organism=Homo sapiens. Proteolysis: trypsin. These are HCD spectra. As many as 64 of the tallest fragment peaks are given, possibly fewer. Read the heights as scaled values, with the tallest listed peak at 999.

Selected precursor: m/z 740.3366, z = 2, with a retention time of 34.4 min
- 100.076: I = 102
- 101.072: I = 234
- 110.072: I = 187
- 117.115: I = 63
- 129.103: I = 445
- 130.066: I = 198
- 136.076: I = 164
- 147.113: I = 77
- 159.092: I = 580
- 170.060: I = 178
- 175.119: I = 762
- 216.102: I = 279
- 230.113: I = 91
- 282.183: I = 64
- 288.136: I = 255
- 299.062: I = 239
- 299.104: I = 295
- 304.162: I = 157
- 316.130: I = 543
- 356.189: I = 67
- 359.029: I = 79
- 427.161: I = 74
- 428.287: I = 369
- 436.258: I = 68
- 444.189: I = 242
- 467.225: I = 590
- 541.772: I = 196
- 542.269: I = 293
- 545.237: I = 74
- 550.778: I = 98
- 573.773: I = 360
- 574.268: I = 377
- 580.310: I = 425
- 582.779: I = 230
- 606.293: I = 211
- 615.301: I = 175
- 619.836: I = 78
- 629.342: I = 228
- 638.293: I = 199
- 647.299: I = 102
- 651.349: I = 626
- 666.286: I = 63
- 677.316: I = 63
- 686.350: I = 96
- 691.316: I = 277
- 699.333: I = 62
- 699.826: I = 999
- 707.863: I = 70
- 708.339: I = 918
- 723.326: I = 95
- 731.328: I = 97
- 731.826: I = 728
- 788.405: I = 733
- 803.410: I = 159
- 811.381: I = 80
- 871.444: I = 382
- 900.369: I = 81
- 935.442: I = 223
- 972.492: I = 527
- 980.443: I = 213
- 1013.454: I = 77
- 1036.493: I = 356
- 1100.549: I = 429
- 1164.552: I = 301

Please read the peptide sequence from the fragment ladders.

The precursor m/z of 740.3366 at charge 2+ translates to a neutral mass of 1478.659 Da.

For the y series, read from the C-terminus and start from water plus a proton (19.018):
y1 175.119: +156.101 = R
y2 304.162: +129.043 = E
y3 467.225: +163.063 = Y
y4 580.310: +113.085 = L/I
y5 651.349: +71.039 = A
y6 788.405: +137.056 = H
y7 935.442: +147.037 = M(+15.99)
y8 1036.493: +101.051 = T
y9 1164.552: +128.059 = Q
Mass difference, last y ion to MH+: 315.11 = a gap that could be E + W

b series (read from the N-terminus; start 1.007, a proton):
b2 316.130: +315.123 = a gap that could be E + W
b3 444.189: +128.059 = Q
b4 545.237: +101.048 = T
b(n) 900.369: +355.132 = an unresolved gap
b(n) 1013.454: +113.085 = L/I
From the final b ion to the full peptide (MH+, water subtracted): 448.20 = an unresolved gap

These singly charged ions give only part of the sequence: [315.123 Da]QTM[Oxidation]HALYER. L = Leu or Ile.

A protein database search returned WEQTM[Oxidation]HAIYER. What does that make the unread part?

The gap of 315.123 is WE, calculated 315.122.
Its calculated mass is 1478.661 Da, and the precursor gives 1478.659.

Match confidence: near certain
Peak labels:
  101.072 imm(Q)
  110.072 imm(H)
  136.076 imm(Y)
  159.092 imm(W)
  175.119 y1
  230.113 int. QT
  288.136 a2
  304.162 y2
  316.130 b2
  427.161 b3-NH3
  444.189 b3
  467.225 y3
  545.237 b4
  550.778 y9-CH4SO²⁺
  573.773 y9-H2O²⁺
  574.268 y9-NH3²⁺
  580.310 y4
  582.779 y9²⁺
  615.301 y10-CH4SO²⁺
  638.293 y10-H2O²⁺
  647.299 y10²⁺
  651.349 y5
  708.339 precursor-CH4SO²⁺
  731.328 precursor-H2O²⁺
  731.826 precursor-NH3²⁺
  788.405 y6
  871.444 y7-CH4SO
  900.369 b7
  935.442 y7
  972.492 y8-CH4SO
  1013.454 b8
  1036.493 y8
  1100.549 y9-CH4SO
  1164.552 y9